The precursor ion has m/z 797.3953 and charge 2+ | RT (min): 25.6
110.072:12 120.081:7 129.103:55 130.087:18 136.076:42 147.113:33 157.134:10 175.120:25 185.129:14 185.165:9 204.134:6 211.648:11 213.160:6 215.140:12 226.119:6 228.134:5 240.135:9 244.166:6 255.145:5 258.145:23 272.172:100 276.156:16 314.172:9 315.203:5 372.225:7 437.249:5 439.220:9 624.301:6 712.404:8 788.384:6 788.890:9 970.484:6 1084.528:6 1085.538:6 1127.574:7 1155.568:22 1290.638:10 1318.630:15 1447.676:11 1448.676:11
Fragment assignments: no ion series assigned
Peptide: no confident match

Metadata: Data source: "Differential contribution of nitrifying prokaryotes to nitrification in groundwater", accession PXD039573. Experimental condition: material: groundwater filter biomass (0.2 µm); setting: karstic carbonate rock aquifer groundwater; extract: phenol-chloroform protein extract, in-gel tryptic digest. The proteins were cleaved with trypsin. Instrument and fragmentation method: Q Exactive HF, HCD.